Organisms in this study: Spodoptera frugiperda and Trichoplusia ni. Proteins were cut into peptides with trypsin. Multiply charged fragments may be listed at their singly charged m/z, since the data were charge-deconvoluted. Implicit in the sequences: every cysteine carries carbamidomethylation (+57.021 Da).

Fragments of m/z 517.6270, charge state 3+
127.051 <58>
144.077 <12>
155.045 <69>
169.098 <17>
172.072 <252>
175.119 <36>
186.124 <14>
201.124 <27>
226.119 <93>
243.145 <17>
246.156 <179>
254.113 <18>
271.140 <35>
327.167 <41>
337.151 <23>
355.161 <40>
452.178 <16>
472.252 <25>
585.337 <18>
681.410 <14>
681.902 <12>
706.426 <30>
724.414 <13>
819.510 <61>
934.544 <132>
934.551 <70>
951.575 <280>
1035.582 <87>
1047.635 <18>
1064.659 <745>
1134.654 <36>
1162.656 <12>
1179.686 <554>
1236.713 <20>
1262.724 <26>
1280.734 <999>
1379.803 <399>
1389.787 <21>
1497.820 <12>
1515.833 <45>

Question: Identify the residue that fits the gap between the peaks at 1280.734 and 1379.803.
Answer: Gap of 99.069 observed, consistent with residue mass 99.068 for valine (V).

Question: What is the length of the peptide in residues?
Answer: Residue count: 14.

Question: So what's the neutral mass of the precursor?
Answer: (m/z − 1.00728) × 3 = 1549.859 Da.

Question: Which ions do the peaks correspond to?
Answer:
- y1 +R, 175.119
- y2 +A, 246.156
- y4 +PE, 472.252
- y5 +L, 585.337
- y8 +PLR, 951.575
- y9 +I, 1064.659
- y10 +D, 1179.686
- y11 +T, 1280.734
- y12 +V, 1379.803
- b2 +GN, 172.072
- b3 +V, 271.140
- y6-NH3, 724.414
- y8-NH3, 934.544
- y9-NH3, 1047.635
- y10-NH3, 1162.656
- y11-H2O, 1262.724
- b2-NH3, 155.045
- b3-NH3, 254.113
- b4-NH3, 355.161
- a2, 144.077
- a3, 243.145
- int(VT), 201.124
- int(PLRLPE), 706.426

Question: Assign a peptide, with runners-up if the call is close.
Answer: GNVTDIPLRLPEAR
Confidence in the match: 99%
Also possible: none in contention

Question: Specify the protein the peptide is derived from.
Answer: Myosin-I heavy chain isoform X1 (LOC118275869, A0A9R0EQR9, Spodoptera frugiperda), residues 352 to 365 (not unique: other genes encoding it, 2).